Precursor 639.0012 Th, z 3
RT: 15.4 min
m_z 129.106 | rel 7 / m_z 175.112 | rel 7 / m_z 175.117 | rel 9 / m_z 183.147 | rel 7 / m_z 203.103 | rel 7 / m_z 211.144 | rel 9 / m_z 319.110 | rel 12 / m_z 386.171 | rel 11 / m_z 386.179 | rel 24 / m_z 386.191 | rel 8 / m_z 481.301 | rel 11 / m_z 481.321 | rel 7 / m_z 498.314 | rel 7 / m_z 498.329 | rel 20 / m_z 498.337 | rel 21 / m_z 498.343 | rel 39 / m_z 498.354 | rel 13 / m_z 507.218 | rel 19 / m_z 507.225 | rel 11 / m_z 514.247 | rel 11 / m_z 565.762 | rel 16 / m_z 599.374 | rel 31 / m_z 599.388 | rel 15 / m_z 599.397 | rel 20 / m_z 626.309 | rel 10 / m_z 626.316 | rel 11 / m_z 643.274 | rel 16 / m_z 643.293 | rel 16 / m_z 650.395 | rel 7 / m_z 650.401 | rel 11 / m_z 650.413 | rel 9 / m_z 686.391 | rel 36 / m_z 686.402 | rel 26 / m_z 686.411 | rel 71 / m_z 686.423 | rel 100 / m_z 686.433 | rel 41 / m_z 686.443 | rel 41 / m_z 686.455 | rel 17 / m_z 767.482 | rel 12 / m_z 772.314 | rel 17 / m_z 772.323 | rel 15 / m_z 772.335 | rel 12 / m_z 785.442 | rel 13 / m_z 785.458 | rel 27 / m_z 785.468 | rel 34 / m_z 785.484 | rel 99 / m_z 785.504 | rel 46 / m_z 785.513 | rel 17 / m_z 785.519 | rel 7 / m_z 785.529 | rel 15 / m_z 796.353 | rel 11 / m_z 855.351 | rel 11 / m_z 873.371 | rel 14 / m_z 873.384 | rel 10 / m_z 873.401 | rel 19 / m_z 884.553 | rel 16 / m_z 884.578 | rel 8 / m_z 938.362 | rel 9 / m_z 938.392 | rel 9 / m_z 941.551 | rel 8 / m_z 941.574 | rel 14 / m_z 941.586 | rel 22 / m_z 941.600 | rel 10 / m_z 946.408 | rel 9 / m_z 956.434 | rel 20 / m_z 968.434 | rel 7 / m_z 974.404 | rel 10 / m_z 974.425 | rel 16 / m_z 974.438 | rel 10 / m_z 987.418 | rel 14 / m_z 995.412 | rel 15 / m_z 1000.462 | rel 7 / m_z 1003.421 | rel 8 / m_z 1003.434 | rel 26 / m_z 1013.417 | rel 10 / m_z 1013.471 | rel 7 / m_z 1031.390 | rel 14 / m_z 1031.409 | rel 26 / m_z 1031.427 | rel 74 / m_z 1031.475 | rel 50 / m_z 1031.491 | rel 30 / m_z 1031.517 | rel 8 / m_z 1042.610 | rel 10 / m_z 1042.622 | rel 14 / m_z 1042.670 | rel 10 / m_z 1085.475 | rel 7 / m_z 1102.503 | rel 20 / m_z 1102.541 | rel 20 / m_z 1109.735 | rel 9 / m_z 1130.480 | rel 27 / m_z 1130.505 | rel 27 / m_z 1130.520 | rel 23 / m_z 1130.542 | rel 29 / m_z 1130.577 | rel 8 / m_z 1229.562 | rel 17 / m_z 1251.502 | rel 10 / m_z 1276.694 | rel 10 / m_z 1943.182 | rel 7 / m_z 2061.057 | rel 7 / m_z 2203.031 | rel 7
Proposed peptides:
  RNDQEETTGVVSTPLIR - 0.99
Chemical formula: C79H135N25O30
Monoisotopic mass: 1913.9807 Da
Backbone bonds with an ion: 12 of 16
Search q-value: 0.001
Protein: HLA class II histocompatibility antigen, DQ beta 1 chain (HLA-DQB1, P01920)
Protein positions: 165-181
Measured neutral mass: 1913.982 Da
Stretches of unproven order: R1-D3, P14-I16
Ions assigned:
175.117	y1
386.179	b3
481.321	y4-NH3
498.337	y4
507.218	b9-H2O²⁺
514.247	b4
565.762	b10²⁺
599.388	y5
643.274	b5
686.423	y6
767.482	y7-H2O
772.323	b6
785.484	y7
855.351	b7-H2O
873.371	b7
884.553	y8
941.574	y9
974.425	b8
1013.417	b9-H2O
1031.427	b9
1042.622	y10
1102.503	a10
1130.505	b10
1229.562	b11

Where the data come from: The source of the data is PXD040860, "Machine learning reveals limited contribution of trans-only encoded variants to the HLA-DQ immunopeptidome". Taxon: Homo sapiens. Experimental condition: run type: fraction series; strain: IHW09052; material: HLA-homozygous B lymphoblastoid cells; medium: RPMI with 15% fetal bovine serum and sodium pyruvate; extract: HLA-DQ-bound peptides (SPVL3 antibody affinity eluate); fraction: RP-HPLC fraction 20. Note that the peptides were measured with no protease digestion. MS/MS acquired on TripleTOF 5600.